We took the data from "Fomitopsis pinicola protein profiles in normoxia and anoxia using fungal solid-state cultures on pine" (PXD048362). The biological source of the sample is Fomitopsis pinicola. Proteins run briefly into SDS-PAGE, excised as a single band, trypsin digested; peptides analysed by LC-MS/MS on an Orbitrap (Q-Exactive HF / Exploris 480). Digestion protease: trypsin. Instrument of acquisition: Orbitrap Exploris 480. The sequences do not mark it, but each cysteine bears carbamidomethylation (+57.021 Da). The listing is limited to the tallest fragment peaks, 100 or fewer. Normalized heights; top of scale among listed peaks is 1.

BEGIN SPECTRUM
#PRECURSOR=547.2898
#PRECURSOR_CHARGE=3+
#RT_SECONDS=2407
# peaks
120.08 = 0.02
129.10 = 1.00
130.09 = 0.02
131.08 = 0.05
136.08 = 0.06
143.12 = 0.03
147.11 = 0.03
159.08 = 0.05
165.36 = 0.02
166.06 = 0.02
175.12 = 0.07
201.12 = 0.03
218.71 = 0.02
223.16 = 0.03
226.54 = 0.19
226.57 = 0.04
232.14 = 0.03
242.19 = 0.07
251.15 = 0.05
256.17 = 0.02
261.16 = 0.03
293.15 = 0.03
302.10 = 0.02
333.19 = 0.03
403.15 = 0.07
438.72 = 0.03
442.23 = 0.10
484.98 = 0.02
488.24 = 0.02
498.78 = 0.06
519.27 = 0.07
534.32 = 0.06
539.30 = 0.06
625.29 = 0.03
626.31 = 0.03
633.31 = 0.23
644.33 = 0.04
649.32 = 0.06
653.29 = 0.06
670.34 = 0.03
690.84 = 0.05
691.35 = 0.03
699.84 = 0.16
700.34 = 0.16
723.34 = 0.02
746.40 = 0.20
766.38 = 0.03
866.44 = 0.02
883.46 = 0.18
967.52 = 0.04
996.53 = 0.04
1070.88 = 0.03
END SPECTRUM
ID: LKTGEDIHINWTGR
How sure: 99%
Competing matches: none
PTMs: none
Molecular formula: C72H114N22O22
Theoretical neutral mass: 1638.8478 Da
Precursor error: -0.1 ppm
Intensity explained: 43%
Backbone bonds with an ion: 10 of 13
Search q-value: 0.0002
Source protein: 6-phosphogluconate dehydrogenase, decarboxylating (FOMPIDRAFT_1021897, S8G1G7)
Protein positions: 467-480
Residues whose order the peaks leave open: L1-K2, G4-D6
Labelled peaks: y1 at 175.12; y2 at 232.14; y3 at 333.19; y4 at 519.27; y5 at 633.31; y6 at 746.40; y7 at 883.46; y7++ at 442.23; y8 at 996.53; y8++ at 498.78; y11++ at 649.32; y12++ at 699.84; b2 at 242.19; b6 at 644.33; y7-NH3 at 866.44; y12-H2O++ at 690.84; b6-H2O at 626.31; internal-GED at 302.10; internal-TGED at 403.15; y12++ 13C at 700.34